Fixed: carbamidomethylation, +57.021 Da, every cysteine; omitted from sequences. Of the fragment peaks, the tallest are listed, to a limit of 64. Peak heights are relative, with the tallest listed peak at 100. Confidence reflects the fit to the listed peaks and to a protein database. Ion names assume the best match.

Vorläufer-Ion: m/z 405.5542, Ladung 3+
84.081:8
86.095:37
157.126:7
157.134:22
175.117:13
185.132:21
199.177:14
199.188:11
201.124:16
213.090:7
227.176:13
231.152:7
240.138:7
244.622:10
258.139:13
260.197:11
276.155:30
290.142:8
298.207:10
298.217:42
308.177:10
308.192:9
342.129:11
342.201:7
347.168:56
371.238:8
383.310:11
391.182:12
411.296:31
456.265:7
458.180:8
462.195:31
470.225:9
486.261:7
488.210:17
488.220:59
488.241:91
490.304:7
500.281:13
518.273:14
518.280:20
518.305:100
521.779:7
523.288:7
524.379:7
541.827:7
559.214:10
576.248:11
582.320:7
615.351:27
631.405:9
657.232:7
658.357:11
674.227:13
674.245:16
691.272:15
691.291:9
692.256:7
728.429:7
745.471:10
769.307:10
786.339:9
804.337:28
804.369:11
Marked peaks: y1 +R (175.117) | y2 +D (290.142) | y3 +G (347.168) | y4 +D (462.195) | y5 +N (576.248) | y6 +D (691.272) | y7 +L (804.337) | b2 +AI (185.132) | b3 +L (298.217) | b4 +I (411.296) | b5 +L (524.379) | y5-NH3 (559.214) | y6-NH3 (674.245) | y7-H2O (786.339) | a2 (157.134) | internal ILD (342.201) | immonium L/I (86.095)
Rank 1: AILILDNDGDR
Confidence in the match: 0.90
Monoisotopic mass: 1213.6303 Da
Error: +8.6 ppm
Explained intensity: 33%
Cleavages seen: 9 of 10
Species: Homo sapiens
Measured neutral mass: 1213.641 Da
Order not fixed by the main ion series: A1-I2

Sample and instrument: Sample: Homo sapiens. Sample conditions: material: induced pluripotent stem cells; strain: 32R1-P32. enzyme=trypsin. Measured on TripleTOF 5600.